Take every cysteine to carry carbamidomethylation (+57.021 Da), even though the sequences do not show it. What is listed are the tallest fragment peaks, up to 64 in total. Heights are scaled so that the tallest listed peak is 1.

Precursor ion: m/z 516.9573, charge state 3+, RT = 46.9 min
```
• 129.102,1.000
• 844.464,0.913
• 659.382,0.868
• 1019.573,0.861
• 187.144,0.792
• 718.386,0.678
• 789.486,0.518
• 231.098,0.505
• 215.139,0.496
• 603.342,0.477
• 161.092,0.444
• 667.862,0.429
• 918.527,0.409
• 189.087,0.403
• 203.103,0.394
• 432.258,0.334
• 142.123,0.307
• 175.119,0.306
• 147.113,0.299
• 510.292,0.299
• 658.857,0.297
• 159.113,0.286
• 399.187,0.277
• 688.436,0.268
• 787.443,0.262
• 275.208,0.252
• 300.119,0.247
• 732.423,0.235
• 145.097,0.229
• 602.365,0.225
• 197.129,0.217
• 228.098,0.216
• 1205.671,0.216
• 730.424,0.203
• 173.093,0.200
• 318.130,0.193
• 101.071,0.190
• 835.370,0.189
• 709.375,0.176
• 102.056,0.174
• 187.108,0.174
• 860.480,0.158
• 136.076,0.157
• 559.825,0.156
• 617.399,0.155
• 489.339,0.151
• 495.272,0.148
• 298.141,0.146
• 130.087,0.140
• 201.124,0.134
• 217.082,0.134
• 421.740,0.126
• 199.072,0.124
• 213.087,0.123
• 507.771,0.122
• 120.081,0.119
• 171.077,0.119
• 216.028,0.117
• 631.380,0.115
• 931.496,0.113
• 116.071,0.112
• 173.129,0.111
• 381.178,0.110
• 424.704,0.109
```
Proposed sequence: ITESVTETAQTIKK 0.90
Chemical formula: C66H117N17O25
Calculated mass: 1547.8407 Da
Intensity explained: 49%
Bond coverage: 12 of 13
Protein: Synapse-associated protein 1 (Syap1, Q9D5V6)
Protein positions: 86-99
Protein's organism: Mus musculus
Measured neutral mass: 1547.850 Da
Residues the ladder does not order: T11-I12
Annotation: [(129.102, "y1-H2O"), (1019.573, "y9"), (187.144, "a2"), (718.386, "y13++"), (789.486, "y7"), (215.139, "b2"), (603.342, "y11++"), (667.862, "y12++"), (918.527, "y8"), (147.113, "y1"), (510.292, "y9++"), (658.857, "y12-H2O++"), (688.436, "y6"), (275.208, "y2"), (300.119, "internal TES-H2O"), (197.129, "b2-H2O"), (1205.671, "y11"), (318.130, "internal TES"), (101.071, "immonium Q"), (709.375, "y13-H2O++"), (102.056, "immonium E"), (559.825, "y10++"), (617.399, "y5"), (489.339, "y4"), (130.087, "y1-NH3")]
Probable second peptide in the scan: TSGGAGGLGSLR/2 at m/z 516.78, with y1 175.119, b2 189.087, y4 432.258, y6 602.365, y7 659.382, y8 730.424, y9 787.443, y10 844.464, y11 931.496

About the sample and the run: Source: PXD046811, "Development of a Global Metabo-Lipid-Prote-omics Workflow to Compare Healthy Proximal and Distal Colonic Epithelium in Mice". The sample was prepared from Mus musculus. Sample details: genotype: wild type; health: healthy. Cleaved with trypsin. MS/MS on Q Exactive HF-X, fragmentation by HCD.